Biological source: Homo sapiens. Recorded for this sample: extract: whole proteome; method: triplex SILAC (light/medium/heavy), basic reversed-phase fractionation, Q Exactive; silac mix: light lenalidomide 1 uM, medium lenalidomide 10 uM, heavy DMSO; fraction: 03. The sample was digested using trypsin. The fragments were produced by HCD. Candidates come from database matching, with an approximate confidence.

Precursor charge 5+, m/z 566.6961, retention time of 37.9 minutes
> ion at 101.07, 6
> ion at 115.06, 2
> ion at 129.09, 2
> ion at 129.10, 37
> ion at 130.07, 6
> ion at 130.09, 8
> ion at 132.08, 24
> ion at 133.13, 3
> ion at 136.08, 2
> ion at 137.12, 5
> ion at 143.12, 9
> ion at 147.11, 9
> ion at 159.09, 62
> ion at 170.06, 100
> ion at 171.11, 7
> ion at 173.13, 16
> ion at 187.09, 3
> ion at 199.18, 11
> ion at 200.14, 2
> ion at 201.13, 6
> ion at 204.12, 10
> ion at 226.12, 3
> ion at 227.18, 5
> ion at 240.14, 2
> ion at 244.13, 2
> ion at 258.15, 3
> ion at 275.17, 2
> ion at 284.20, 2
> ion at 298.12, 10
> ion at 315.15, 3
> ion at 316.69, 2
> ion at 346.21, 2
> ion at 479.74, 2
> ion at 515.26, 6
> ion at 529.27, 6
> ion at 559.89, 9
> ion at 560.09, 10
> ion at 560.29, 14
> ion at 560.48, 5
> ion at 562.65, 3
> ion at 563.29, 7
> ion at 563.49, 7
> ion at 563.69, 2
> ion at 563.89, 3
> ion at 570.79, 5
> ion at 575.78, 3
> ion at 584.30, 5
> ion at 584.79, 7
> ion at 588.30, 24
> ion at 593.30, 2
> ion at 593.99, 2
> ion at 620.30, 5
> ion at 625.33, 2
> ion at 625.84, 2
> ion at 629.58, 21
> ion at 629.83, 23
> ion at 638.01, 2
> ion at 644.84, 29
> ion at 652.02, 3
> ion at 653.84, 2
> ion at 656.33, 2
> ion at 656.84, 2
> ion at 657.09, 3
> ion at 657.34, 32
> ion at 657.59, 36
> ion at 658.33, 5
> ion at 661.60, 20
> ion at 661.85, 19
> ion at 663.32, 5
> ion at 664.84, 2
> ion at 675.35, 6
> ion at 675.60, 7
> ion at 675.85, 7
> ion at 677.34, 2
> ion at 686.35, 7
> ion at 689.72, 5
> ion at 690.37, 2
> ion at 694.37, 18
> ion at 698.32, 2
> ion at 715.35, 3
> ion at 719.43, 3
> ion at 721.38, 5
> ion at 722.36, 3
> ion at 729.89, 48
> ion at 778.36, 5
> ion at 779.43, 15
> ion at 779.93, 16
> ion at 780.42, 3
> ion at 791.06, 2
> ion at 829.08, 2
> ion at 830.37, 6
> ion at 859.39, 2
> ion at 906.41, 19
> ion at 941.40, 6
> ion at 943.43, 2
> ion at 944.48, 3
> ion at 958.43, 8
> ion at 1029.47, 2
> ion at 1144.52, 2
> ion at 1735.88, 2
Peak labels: 101.07 (Q immonium), 129.10 (y1-H2O+), 130.09 (y1-NH3+), 147.11 (y1+), 159.09 (W immonium), 258.15 (y2-NH3+), 275.17 (y2+), 284.20 (int(AVL)), 298.12 (b2-NH3+), 315.15 (b2+), 346.21 (y3+), 562.65 (y15+++), 563.29 (precursor-NH3^5), 563.49 (precursor-NH3^5 M+1), 563.69 (precursor-NH3^5 M+2), 563.89 (precursor-NH3^5 M+3), 588.30 (y10++), 644.84 (y11++), 657.34 (b5+), 677.34 (b11-H2O++), 686.35 (b11++), 694.37 (y12++), 721.38 (y13-NH3++), 729.89 (y13++), 779.43 (y14++), 779.93 (y14++ M+1), 1029.47 (b8+), 1144.52 (b9+)
Sequence: WQVSREDQDKVAVLSQNRTENAQK
Est. probability: 0.99
Modifications: none
Molecular formula: C118H193N39O42
Theoretical neutral mass: 2828.4165 Da
Intensity explained: 40%
From protein: Acetyl-CoA acetyltransferase, cytosolic (ACAT2, Q9BWD1)
Stretches of unproven order: W1-Q2, V3-R5, E6-Q8, S15-N21